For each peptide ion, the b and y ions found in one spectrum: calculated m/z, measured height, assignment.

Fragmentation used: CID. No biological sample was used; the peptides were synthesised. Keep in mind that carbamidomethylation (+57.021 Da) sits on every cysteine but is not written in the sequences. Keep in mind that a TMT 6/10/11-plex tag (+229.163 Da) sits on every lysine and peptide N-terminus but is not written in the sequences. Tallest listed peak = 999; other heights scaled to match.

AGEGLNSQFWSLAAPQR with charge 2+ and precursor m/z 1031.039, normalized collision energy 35
301.207	102 = b1
303.178	10 = y2
358.229	133 = b2
400.230	622 = y3
471.267	489 = y4
487.271	673 = b3
542.305	489 = y5
544.293	449 = b4
602.317	31 = y10^2+
645.833	20 = y11^2+
655.389	347 = y6
657.377	428 = b5
702.855	20 = y12^2+
742.421	785 = y7
759.397	20 = y13^2+
771.420	724 = b6
787.907	61 = y14^2+
852.429	20 = y15^2+
858.452	306 = b7
880.939	31 = y16^2+
928.500	754 = y8
986.510	714 = b8
1075.568	693 = y9
1133.579	764 = b9
1203.627	347 = y10
1290.659	754 = y11
1319.658	550 = b10
1404.702	724 = y12
1406.690	418 = b11
1517.786	163 = y13
1519.774	377 = b12
1574.807	999 = y14
1590.811	805 = b13
1661.849	958 = b14
1703.850	92 = y15
1760.871	418 = y16
1886.960	224 = b16

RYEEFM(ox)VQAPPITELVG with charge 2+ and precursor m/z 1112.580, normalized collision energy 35
678.377	57 = b3
700.348	38 = b9^2+
728.419	38 = y7
748.874	57 = b10^2+
797.400	19 = b11^2+
807.420	94 = b4
825.472	547 = y8
853.942	189 = b12^2+
896.509	75 = y9
904.466	94 = b13^2+
954.488	94 = b5
968.987	679 = b14^2+
1024.567	57 = y10
1025.529	999 = b15^2+
1075.064	547 = b16^2+
1101.524	19 = b6
1200.592	75 = b7
1328.651	151 = b8
1399.688	622 = b9
1496.740	38 = b10
1706.877	38 = b12

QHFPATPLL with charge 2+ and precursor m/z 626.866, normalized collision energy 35
245.186	30 = y2
342.239	500 = y3
358.229	30 = b1
370.208	10 = b4^2+
405.727	40 = b5^2+
443.286	100 = y4
456.250	130 = b6^2+
495.288	250 = b2
504.777	160 = b7^2+
514.324	20 = y5
561.319	999 = b8^2+
611.376	280 = y6
642.356	549 = b3
739.409	20 = b4
758.445	80 = y7
810.446	180 = b5
895.504	20 = y8
911.494	899 = b6

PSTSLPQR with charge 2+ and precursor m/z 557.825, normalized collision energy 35
175.119	140 = y1
303.178	10 = y2
400.230	170 = y3
414.255	80 = b2
513.314	90 = y4
515.303	100 = b3
600.346	120 = y5
602.335	440 = b4
701.394	120 = y6
715.419	999 = b5
788.426	140 = y7
812.472	30 = b6
940.530	360 = b7

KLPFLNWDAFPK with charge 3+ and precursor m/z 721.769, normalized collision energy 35
294.218	20 = b1^2+
350.760	40 = b2^2+
376.276	100 = y1
399.286	10 = b3^2+
472.820	170 = b4^2+
473.328	999 = y2
529.362	240 = b5^2+
586.384	519 = b6^2+
587.428	70 = b1
620.397	240 = y3
679.423	320 = b7^2+
691.434	350 = y4
700.512	80 = b2
736.937	969 = b8^2+
772.456	559 = b9^2+
788.940	20 = y11^2+
806.461	220 = y5
845.990	869 = b10^2+
944.633	20 = b4
992.540	80 = y6
1057.717	50 = b5
1106.583	70 = y7
1171.760	50 = b6
1219.667	20 = y8
1463.788	20 = y10
1690.972	20 = b10